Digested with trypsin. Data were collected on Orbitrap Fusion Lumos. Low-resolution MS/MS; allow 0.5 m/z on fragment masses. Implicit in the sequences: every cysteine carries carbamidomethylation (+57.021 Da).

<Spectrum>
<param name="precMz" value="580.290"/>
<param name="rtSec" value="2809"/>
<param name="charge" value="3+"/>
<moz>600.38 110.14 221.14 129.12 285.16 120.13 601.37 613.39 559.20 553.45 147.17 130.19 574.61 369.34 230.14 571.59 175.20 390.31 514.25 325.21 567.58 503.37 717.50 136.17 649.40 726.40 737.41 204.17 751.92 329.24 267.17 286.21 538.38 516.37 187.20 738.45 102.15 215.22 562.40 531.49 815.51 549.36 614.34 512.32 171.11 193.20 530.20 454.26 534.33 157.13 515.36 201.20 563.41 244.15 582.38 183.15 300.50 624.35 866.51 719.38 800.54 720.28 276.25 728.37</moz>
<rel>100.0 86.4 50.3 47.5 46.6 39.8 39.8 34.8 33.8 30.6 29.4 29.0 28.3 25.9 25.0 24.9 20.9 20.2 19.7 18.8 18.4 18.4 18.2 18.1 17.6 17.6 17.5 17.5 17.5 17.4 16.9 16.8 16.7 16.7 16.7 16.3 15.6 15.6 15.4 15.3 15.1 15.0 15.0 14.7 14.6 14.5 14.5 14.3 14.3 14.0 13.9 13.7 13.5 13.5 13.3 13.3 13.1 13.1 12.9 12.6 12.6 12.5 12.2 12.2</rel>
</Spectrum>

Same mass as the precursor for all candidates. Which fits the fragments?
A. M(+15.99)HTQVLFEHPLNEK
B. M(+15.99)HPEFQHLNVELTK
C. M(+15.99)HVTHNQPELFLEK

A: M(+15.99)HTQVLFEHPLNEK. Matched ions (b and y): 16 for A, 5 for B and 7 for C.

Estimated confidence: almost certain
Peak labels: 147.17: y1 | 276.25: y2 | 390.31: y3 | 503.37: y4 | 600.38: y5 | 737.41: y6 | 866.51: y7 | 285.16: b2 | 514.25: b4 | 726.40: b6 | 129.12: y1-H2O | 582.38: y5-H2O | 267.17: b2-H2O | 613.39: y10^2+ or b5 | 574.61: precursor-H2O^3+ | 110.14: imm(H) | 120.13: imm(F) | 601.37: y5 13C